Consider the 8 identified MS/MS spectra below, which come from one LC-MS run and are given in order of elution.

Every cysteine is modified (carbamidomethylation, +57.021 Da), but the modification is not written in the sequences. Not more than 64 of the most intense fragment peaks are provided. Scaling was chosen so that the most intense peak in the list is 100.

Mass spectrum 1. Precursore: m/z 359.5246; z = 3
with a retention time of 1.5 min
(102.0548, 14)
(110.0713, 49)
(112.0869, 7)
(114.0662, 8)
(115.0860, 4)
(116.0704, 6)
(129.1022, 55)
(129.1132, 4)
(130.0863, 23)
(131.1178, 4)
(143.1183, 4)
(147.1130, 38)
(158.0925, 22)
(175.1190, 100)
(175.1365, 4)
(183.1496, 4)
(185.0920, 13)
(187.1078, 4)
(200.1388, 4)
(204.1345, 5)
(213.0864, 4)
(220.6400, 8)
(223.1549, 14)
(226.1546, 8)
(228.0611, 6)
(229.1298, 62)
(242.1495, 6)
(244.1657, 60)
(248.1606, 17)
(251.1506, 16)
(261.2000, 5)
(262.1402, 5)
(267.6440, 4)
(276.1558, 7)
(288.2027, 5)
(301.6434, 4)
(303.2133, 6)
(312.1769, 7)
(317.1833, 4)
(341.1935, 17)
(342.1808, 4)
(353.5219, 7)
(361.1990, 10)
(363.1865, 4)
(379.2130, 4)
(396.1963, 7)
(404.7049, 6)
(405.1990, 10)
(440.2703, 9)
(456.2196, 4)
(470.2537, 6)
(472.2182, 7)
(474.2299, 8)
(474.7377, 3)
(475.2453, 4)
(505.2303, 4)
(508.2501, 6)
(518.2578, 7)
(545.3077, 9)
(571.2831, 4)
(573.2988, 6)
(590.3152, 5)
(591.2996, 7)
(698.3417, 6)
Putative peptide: HLQEEHRK, probability 99%
Formula: C45H73N17O14
Error: -0.3 ppm
Neutral mass: 1075.552 Da
Labelled peaks: y1 at 147.1130 | y2 at 303.2133 | y3 at 440.2703 | y3^2 at 220.6400 | y7^2 at 470.2537 | b2 at 251.1506 | b3 at 379.2130 | b4 at 508.2501 | y1-18 at 129.1022 | y1-17 at 130.0863 | y4-18^2 at 276.1558 | y6-18^2 at 404.7049 | y6-17^2 at 405.1990 | b3-18 at 361.1990 | a2 at 223.1549 | parent-18^3 at 353.5219 | E immonium at 102.0548 | H immonium at 110.0713 | R-17 immonium at 112.0869 | R immonium at 129.1132

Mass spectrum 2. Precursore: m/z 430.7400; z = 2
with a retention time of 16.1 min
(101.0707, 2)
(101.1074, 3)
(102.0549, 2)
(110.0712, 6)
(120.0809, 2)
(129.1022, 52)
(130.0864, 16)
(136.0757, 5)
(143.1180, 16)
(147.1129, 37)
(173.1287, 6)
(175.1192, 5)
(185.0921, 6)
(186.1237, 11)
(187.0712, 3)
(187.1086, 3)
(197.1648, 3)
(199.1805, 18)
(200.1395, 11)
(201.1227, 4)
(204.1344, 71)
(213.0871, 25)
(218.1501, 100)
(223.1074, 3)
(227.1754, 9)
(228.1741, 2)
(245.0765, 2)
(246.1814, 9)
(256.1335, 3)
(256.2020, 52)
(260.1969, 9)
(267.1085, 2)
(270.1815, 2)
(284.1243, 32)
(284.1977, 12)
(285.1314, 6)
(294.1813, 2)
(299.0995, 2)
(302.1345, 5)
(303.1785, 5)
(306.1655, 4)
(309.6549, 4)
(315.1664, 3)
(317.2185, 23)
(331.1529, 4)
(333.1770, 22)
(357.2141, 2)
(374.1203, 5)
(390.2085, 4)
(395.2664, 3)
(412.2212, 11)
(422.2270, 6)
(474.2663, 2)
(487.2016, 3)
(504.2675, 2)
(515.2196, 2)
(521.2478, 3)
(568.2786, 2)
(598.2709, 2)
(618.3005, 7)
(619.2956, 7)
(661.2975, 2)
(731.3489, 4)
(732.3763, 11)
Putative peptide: KLDEEVK, probability 90%
Formula: C37H65N9O14
Error: +0.4 ppm
Neutral mass: 859.465 Da
Labelled peaks: y1 at 147.1129 | y2 at 246.1814 | y4 at 504.2675 | y5 at 619.2956 | y6 at 732.3763 | b3 at 357.2141 | y1-18 at 129.1022 | y1-17 at 130.0864 | b5-17 at 598.2709 | a1 at 101.1074 | parent-17^2 at 422.2270 | E immonium at 102.0549

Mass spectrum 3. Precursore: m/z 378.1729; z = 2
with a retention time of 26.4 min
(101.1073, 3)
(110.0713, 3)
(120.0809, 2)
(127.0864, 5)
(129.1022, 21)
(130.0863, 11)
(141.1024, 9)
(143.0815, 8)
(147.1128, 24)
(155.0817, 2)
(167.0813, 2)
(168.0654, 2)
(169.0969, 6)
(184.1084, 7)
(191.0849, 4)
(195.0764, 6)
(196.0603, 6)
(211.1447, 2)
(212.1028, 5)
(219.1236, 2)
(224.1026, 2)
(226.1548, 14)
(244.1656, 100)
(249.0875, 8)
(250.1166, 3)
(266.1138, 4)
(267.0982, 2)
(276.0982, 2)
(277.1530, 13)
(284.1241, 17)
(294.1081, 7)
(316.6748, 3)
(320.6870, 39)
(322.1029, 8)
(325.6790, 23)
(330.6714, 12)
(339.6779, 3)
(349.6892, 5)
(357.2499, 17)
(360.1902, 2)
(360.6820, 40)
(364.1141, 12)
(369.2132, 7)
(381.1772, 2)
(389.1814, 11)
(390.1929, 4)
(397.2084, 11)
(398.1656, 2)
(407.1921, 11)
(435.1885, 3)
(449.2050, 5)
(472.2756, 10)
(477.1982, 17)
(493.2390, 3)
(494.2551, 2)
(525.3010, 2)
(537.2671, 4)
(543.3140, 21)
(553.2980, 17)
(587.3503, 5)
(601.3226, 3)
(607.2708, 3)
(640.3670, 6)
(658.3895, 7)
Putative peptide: SMFAGDK, probability 90%
Formula: C32H50N8O11S
Error: -1.0 ppm
Neutral mass: 754.331 Da
Labelled peaks: y1 at 147.1128 | y4 at 390.1929 | y5 at 537.2671 | y1-18 at 129.1022 | y1-17 at 130.0863 | a2 at 191.0849 | K immonium at 101.1073 | F immonium at 120.0809

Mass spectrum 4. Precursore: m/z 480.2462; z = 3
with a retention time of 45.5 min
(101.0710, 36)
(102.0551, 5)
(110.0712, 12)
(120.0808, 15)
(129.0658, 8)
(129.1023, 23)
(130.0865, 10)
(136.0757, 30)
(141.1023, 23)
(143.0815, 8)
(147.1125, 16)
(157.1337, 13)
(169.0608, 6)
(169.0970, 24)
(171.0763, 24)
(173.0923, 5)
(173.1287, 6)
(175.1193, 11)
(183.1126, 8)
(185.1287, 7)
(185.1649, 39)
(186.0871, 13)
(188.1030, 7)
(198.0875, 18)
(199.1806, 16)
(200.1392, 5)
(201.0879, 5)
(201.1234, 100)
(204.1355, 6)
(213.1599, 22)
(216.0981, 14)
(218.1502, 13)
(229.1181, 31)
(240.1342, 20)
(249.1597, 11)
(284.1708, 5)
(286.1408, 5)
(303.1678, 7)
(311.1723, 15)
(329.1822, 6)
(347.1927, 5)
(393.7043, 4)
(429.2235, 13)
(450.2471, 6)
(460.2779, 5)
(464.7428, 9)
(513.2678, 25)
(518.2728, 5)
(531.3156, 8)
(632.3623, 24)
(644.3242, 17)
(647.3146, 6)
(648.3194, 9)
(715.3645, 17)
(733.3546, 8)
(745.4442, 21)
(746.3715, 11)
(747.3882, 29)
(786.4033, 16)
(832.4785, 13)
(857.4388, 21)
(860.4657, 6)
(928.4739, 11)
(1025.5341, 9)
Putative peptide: DLGQPAAAAGHFQR, probability 99%
Formula: C62H95N21O19
Error: +3.8 ppm
Neutral mass: 1437.717 Da
Labelled peaks: y1 at 175.1193 | y3 at 450.2471 | y5 at 644.3242 | y6 at 715.3645 | y7 at 786.4033 | y7^2 at 393.7043 | y8 at 857.4388 | y8^2 at 429.2235 | y9 at 928.4739 | y9^2 at 464.7428 | y10 at 1025.5341 | y10^2 at 513.2678 | b2 at 229.1181 | b3 at 286.1408 | a2 at 201.1234 | internal PAA at 240.1342 | internal PAAA at 311.1723 | Q immonium at 101.0710 | H immonium at 110.0712 | F immonium at 120.0808

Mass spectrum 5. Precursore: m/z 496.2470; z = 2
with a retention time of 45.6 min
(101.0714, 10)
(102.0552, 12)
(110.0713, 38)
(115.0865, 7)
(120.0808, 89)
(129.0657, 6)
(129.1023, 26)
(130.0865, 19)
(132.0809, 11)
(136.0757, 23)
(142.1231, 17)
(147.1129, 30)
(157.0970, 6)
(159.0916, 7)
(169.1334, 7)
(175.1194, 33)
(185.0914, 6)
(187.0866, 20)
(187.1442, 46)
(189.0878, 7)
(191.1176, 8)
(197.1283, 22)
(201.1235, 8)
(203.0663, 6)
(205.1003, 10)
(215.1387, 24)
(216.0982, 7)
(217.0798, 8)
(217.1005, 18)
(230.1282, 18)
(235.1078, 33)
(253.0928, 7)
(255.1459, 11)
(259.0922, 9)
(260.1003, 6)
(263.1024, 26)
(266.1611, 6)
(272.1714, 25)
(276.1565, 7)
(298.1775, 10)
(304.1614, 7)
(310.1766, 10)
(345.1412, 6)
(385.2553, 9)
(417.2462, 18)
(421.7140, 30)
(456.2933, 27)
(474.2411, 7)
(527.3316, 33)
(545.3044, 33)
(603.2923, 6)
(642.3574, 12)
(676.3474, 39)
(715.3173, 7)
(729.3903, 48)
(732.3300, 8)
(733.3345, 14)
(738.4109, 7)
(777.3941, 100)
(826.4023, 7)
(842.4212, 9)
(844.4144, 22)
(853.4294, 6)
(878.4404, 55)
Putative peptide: FDSDAAIPR, probability 99%
Formula: C43H66N12O15
Error: +2.4 ppm
Neutral mass: 990.479 Da
Labelled peaks: y1 at 175.1194 | y2 at 272.1714 | y3 at 385.2553 | y4 at 456.2933 | y5 at 527.3316 | y6 at 642.3574 | y7 at 729.3903 | y8 at 844.4144 | b2 at 263.1024 | y2-17 at 255.1459 | y8-18 at 826.4023 | a2 at 235.1078 | internal SDAA at 345.1412 | F immonium at 120.0808

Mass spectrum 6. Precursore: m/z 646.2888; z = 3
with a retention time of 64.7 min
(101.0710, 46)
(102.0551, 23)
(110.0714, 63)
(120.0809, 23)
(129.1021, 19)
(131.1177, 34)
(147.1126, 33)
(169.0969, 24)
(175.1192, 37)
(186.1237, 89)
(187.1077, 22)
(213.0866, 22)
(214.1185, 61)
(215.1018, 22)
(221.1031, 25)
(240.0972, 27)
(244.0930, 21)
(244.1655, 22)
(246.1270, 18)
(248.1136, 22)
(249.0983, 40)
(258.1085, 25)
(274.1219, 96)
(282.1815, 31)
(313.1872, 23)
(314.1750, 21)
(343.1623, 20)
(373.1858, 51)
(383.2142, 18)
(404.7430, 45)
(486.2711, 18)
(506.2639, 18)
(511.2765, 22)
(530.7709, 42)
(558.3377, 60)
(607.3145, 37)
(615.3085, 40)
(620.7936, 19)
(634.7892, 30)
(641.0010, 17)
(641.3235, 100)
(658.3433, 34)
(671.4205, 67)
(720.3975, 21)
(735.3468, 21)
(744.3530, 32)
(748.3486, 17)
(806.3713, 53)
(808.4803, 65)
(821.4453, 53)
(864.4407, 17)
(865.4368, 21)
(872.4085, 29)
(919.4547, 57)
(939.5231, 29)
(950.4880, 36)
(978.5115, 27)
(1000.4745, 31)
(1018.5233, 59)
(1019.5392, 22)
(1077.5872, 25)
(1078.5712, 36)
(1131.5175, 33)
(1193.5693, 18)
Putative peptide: QHPDWEDEELFQHAR, probability 90%
Formula: C85H117N25O28
Error: -2.8 ppm
Neutral mass: 1935.845 Da
Labelled peaks: y1 at 175.1192 | y3 at 383.2142 | y4 at 511.2765 | y5 at 658.3433 | y5-17 at 641.3235 | y8-18^2 at 506.2639 | b2-18 at 248.1136 | b2-17 at 249.0983 | a1 at 101.0710 | E immonium at 102.0551 | H immonium at 110.0714 | F immonium at 120.0809
Another precursor seems to contribute: RSELEEQQMHLNVGLR/3 at m/z 647.00, with b3 at 373.1858 | y5 at 558.3377 | b5 at 615.3085 | y6 at 671.4205 | b6 at 744.3530 | y7 at 808.4803 | b7 at 872.4085 | y8 at 939.5231 | b8 at 1000.4745 | b9 at 1131.5175

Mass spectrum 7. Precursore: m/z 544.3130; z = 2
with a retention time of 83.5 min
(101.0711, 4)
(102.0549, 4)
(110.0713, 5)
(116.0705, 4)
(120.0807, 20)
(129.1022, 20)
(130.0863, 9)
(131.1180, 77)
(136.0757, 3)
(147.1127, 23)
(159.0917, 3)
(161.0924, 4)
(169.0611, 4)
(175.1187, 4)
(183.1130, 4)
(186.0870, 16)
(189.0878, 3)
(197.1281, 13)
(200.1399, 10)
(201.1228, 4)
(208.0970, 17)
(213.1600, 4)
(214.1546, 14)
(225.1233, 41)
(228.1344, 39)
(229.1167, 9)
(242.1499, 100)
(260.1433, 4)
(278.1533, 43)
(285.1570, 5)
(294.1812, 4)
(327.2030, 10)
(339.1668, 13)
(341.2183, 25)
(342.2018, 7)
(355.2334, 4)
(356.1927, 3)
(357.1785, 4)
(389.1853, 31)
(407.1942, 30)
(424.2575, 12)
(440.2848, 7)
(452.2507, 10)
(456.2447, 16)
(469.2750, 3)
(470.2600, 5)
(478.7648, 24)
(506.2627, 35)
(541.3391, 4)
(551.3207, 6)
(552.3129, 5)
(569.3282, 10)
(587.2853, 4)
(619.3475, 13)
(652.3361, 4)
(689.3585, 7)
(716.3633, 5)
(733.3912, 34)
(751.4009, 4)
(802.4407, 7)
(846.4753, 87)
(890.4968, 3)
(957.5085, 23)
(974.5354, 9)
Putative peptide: LQLNIVEMK, probability 99%
Formula: C48H86N12O14S
Error: +0.7 ppm
Neutral mass: 1086.611 Da
Labelled peaks: y1 at 147.1127 | y2 at 278.1533 | y3 at 407.1942 | y4 at 506.2627 | y5 at 619.3475 | y6 at 733.3912 | y7 at 846.4753 | y8 at 974.5354 | b2 at 242.1499 | b3 at 355.2334 | b4 at 469.2750 | y1-18 at 129.1022 | y1-17 at 130.0863 | y2-18 at 260.1433 | y3-18 at 389.1853 | y6-17 at 716.3633 | y8-17 at 957.5085 | y8-18^2 at 478.7648 | b2-17 at 225.1233 | b4-17 at 452.2507 | a2 at 214.1546 | internal LN-28 at 200.1399 | internal VE-28 at 201.1228 | internal IV at 213.1600 | internal LN at 228.1344 | internal VE at 229.1167 | internal NIV at 327.2030 | internal LNI at 341.2183 | internal IVE at 342.2018 | internal QLN at 356.1927 | internal LNIV at 440.2848 | internal NIVE at 456.2447 | Q immonium at 101.0711 | E immonium at 102.0549

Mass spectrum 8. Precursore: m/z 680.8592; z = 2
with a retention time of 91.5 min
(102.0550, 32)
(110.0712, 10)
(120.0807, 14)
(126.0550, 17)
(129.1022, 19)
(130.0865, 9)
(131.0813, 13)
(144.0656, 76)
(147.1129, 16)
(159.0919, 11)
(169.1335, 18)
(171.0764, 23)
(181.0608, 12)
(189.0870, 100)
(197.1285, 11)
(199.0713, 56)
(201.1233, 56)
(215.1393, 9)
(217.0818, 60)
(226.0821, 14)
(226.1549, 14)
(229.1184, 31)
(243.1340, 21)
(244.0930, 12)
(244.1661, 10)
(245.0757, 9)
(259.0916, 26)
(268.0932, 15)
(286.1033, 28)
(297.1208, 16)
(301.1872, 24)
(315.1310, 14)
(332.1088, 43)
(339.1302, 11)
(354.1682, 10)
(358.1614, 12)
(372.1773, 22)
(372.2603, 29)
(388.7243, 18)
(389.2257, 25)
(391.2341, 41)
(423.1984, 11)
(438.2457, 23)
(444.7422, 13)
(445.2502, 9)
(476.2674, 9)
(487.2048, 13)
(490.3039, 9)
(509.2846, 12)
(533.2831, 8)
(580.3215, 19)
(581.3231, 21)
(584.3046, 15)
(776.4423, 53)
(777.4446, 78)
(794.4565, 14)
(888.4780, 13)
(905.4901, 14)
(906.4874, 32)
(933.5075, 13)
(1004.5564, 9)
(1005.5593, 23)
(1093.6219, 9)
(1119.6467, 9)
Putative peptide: ENALSQLDVPFK, probability 90%
Formula: C61H97N15O20
Error: +0.3 ppm
Neutral mass: 1359.704 Da
Labelled peaks: y1 at 147.1129 | y3 at 391.2341 | y4 at 490.3039 | y8 at 933.5075 | b2 at 244.0930 | b3 at 315.1310 | y1-18 at 129.1022 | y1-17 at 130.0865 | b2-18 at 226.0821 | b3-18 at 297.1208 | a1 at 102.0550 | F immonium at 120.0807

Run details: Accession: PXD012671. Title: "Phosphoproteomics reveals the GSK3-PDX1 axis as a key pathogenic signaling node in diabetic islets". Organisms in this study: Homo sapiens and Mus musculus. Sample conditions: material: pancreatic islets. For digestion, trypsin was used. The spectra come from Q Exactive, and fragmentation was by HCD.